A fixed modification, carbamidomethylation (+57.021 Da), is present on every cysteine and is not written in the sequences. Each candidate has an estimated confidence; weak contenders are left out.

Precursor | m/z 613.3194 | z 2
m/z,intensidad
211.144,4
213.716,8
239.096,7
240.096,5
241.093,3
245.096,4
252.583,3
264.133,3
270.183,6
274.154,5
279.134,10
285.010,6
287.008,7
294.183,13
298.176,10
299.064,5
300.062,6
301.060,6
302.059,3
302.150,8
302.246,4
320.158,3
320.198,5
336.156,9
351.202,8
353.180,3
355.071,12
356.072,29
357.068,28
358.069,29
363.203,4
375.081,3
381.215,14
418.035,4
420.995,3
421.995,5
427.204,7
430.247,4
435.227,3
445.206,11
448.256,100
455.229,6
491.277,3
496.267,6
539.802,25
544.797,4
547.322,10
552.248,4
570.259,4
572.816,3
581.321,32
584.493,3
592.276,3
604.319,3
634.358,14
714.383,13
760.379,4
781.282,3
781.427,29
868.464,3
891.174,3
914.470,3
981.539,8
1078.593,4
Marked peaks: y4 (448.26); precursor-64^2+ (581.32); y7 (781.43); y9^2+ (539.80); y6 (634.36); b3-64 (381.22); b6-64 (714.38); y2 (294.18); b3 (445.21); internal PK[Lactyl] (298.18); y5 (547.32); internal PGF (302.15); y8 (981.54); y3 (351.20); b3-18 (427.20); internal PK[Lactyl]-28 (270.18); y9 (1078.59); b2 (245.10); b6-18 (760.38); y4-18 (430.25); precursor-18^2+ (604.32); y8^2+ (491.28); internal K[Lactyl]FS (435.23); b4 (592.28)
Proposed peptide: M[Oxidation]PK[Lactyl]FSVPGFK, 90%
Formula: C58H88N12O15S
Monoisotopic mass: 1224.6213 Da
Mass error: +2.4 ppm
Intensity explained: 56%
Cleavages seen: 8 of 9
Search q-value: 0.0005

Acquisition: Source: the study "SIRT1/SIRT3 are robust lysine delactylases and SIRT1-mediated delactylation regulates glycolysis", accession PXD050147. The sample originates from Homo sapiens. Recorded for this sample: strain: HepG2; material: cells; health: hepatoblastoma; genotype: wild type; extract: lysine lactylation peptide enrichment (pan anti-Kla). Enzyme used for proteolysis: trypsin. Data were collected with HCD fragmentation on Q Exactive HF.